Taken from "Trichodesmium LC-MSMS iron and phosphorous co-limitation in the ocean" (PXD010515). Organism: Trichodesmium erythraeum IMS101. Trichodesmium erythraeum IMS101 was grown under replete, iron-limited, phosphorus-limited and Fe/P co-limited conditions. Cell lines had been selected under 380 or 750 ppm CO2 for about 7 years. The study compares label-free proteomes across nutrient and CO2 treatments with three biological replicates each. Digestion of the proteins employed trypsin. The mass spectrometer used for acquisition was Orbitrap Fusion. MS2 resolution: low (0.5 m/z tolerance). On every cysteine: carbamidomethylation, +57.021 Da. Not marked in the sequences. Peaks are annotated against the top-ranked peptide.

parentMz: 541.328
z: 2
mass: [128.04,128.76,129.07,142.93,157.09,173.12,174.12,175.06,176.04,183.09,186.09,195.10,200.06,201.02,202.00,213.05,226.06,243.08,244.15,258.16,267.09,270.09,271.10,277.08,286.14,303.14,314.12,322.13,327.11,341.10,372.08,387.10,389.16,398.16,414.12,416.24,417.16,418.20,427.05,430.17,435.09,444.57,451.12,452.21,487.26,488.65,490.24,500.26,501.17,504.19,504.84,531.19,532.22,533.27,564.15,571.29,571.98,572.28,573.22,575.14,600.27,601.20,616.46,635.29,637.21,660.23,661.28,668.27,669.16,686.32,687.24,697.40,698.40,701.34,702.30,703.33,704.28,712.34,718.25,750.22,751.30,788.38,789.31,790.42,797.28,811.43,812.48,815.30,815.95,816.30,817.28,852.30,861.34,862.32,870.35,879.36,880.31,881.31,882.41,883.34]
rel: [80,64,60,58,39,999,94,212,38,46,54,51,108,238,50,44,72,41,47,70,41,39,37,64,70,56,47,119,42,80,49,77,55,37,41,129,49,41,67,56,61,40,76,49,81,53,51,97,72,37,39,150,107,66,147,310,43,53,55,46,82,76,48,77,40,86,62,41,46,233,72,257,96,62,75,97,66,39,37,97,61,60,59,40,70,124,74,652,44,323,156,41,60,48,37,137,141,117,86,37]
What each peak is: 175.06: y1 +R, 303.14: y2 +K, 416.24: y3 +L, 487.26: y4 +A, 600.27: y5 +I, 697.40: y6 +P, 811.43: y7 +N, 142.93: b2 +AA, 200.06: b3 +G, 157.09: y1-H2O, 286.14: y2-NH3, 243.08: a4, 417.16: y3 13C, 698.40: y6 13C, 812.48: y7 13C
Putative peptide: AAGANPIALKR
ID confidence: strong, 90%
PTMs: none; Calculated mass: 1080.6404 Da; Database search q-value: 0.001; Organism: Trichodesmium erythraeum; Order taken from the database: none